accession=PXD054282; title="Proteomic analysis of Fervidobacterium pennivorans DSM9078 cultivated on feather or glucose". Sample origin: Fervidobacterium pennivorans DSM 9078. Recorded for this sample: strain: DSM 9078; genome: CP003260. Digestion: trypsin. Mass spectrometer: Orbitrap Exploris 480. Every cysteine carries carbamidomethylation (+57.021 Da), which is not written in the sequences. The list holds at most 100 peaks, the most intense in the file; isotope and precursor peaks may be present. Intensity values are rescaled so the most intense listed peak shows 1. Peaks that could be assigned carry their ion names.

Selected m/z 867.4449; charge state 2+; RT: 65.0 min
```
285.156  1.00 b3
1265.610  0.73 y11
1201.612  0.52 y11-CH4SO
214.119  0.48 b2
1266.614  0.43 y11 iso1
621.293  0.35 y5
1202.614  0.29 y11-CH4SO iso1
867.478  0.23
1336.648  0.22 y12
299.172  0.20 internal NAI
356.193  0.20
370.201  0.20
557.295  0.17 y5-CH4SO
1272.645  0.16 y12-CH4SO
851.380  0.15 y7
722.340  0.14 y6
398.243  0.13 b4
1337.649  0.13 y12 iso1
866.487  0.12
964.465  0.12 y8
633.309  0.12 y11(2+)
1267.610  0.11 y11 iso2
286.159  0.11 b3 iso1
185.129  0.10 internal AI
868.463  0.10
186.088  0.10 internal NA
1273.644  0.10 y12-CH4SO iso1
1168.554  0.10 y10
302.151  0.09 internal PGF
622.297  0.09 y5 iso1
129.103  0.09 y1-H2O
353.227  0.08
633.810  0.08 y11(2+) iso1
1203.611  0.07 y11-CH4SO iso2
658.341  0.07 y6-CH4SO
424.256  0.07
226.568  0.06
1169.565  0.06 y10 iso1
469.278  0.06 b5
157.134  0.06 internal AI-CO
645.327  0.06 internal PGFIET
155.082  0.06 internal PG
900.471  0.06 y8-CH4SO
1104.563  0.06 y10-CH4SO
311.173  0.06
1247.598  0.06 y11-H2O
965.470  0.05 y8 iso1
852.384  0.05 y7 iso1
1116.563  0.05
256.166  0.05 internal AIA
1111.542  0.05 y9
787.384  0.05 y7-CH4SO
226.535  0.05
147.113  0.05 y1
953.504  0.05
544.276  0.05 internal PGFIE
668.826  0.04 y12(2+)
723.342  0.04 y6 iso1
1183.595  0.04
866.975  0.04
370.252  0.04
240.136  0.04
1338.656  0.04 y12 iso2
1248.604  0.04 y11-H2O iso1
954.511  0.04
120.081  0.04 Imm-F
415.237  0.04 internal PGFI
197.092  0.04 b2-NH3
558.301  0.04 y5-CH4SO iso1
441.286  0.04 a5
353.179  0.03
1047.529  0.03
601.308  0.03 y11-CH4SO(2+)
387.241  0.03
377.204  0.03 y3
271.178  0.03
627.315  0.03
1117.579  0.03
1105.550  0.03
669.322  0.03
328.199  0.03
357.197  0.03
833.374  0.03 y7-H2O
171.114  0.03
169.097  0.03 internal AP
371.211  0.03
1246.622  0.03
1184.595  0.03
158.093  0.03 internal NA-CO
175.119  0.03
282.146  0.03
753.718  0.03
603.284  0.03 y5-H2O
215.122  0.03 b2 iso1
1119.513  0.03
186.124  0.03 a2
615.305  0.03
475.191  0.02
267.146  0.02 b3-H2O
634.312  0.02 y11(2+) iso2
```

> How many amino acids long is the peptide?
It has 16 residues.

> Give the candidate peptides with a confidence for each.
  VNAIAPGFIETPM[Oxidation]TEK, near certain, 99%